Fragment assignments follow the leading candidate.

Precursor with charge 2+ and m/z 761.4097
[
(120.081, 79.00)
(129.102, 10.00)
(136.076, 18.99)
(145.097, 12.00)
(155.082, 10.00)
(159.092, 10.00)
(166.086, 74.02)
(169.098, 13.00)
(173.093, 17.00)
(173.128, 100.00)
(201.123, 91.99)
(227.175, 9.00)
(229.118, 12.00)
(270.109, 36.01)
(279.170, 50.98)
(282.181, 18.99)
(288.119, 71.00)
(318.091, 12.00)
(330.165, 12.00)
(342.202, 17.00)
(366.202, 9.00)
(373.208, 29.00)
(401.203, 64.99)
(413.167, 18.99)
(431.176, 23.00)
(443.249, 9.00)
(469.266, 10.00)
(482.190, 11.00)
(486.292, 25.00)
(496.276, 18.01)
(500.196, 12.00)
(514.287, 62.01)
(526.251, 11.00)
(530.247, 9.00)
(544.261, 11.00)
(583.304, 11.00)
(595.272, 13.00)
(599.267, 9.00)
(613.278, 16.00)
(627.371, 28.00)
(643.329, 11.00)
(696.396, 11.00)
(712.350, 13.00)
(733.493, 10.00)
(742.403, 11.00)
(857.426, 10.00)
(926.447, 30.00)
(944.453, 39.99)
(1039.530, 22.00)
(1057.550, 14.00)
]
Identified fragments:
166.086 → y1+
279.170 → y2+
366.202 → y3+
173.093 → b2+
288.119 → b3+
401.203 → b4+
514.287 → b5+
627.371 → b6+
742.403 → b7+
857.426 → b8+
944.453 → b9+
1057.550 → b10+
155.082 → b2-H2O+
270.109 → b3-H2O+
496.276 → b5-H2O+
926.447 → b9-H2O+
1039.530 → b10-H2O+
145.097 → a2+
373.208 → a4+
486.292 → a5+
173.128 → int SL-CO
201.123 → int SL
227.175 → int LL
229.118 → int DL
318.091 → int DDS
330.165 → int TDL
342.202 → int DLL
431.176 → int LDDS
443.249 → int TDLL
120.081 → imm(F)
Potential peptides: {"ATDLLLDDSLVSLF": "99%"}
PTMs: none; Elemental formula: C69H112N14O24; Precursor error: +4.9 ppm; From protein: Peroxiredoxin-5, mitochondrial (Prdx5, P99029); Position in protein: 156-169; Organism: Mus musculus; Neutral mass: 1520.805 Da; Cleavage: one end was not made by the enzyme; Stretches of unproven order: A1-T2

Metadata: In terms of species, the sample is from Mus musculus. Cleavage enzyme: trypsin. The mass spectrometer was Q Exactive.